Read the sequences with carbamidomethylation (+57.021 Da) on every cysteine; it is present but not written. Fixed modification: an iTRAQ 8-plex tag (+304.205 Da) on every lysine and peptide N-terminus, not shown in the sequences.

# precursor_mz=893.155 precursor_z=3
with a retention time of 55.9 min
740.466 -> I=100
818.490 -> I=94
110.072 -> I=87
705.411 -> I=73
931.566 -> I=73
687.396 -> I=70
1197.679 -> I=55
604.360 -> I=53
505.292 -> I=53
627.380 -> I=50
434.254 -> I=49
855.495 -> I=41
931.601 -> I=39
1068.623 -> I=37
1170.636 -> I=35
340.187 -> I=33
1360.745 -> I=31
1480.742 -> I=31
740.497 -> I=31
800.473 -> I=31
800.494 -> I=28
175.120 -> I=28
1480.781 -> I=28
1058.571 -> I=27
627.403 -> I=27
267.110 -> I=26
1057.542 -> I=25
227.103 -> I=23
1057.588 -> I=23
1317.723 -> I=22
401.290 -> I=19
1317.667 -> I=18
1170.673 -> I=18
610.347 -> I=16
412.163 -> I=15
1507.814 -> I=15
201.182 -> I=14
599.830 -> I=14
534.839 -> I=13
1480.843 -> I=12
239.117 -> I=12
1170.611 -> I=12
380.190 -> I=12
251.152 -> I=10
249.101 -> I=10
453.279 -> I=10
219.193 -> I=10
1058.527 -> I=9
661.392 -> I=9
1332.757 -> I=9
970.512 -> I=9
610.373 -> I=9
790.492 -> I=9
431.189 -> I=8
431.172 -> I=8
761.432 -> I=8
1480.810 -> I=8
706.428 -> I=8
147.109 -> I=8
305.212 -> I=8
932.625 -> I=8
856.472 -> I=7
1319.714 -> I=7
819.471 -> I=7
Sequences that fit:
  EAVTIIHEYFLSDDIPELIR	99%
PTMs: only the fixed ones; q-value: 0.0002; Order not shown by the fragments: P16-E17
Fragment matches:
740.466 -> I=100 y6
818.490 -> I=94 b5
110.072 -> I=87 imm(H)
705.411 -> I=73 b4
931.566 -> I=73 b6
687.396 -> I=70 b4-18
1197.679 -> I=55 b8
604.360 -> I=53 b3
505.292 -> I=53 b2
627.380 -> I=50 y5
434.254 -> I=49 b1
855.495 -> I=41 y7
931.601 -> I=39 none
1068.623 -> I=37 b7
1170.636 -> I=35 y10
340.187 -> I=33 internal-IPE
1360.745 -> I=31 b9
1480.742 -> I=31 none
740.497 -> I=31 none
800.473 -> I=31 b5-18
800.494 -> I=28 none
175.120 -> I=28 y1
1480.781 -> I=28 y12
1058.571 -> I=27 none
627.403 -> I=27 none
267.110 -> I=26 internal-HE
1057.542 -> I=25 y9
227.103 -> I=23 internal-PE
1057.588 -> I=23 none
1317.723 -> I=22 y11
401.290 -> I=19 y3
1317.667 -> I=18 none
1170.673 -> I=18 none
610.347 -> I=16 y5-17
412.163 -> I=15 none
1507.814 -> I=15 b10
201.182 -> I=14 none
599.830 -> I=14 none
534.839 -> I=13 none
1480.843 -> I=12 none
239.117 -> I=12 none
1170.611 -> I=12 none
380.190 -> I=12 internal-IHE
251.152 -> I=10 internal-IH
249.101 -> I=10 none
453.279 -> I=10 none
219.193 -> I=10 none
1058.527 -> I=9 none
661.392 -> I=9 none
1332.757 -> I=9 none
970.512 -> I=9 y8
610.373 -> I=9 none
790.492 -> I=9 a5
431.189 -> I=8 none
431.172 -> I=8 none
761.432 -> I=8 none
1480.810 -> I=8 none
706.428 -> I=8 none
147.109 -> I=8 none
305.212 -> I=8 whole tag
932.625 -> I=8 none
856.472 -> I=7 none
1319.714 -> I=7 none
819.471 -> I=7 none

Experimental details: Sample organism: Arachis hypogaea. Sample details: run type: fraction series; material: shell; extract: high-pH reversed-phase peptide fraction; itraq channels: mixed treatment conditions. The digestion used trypsin. Instrument: TripleTOF 5600.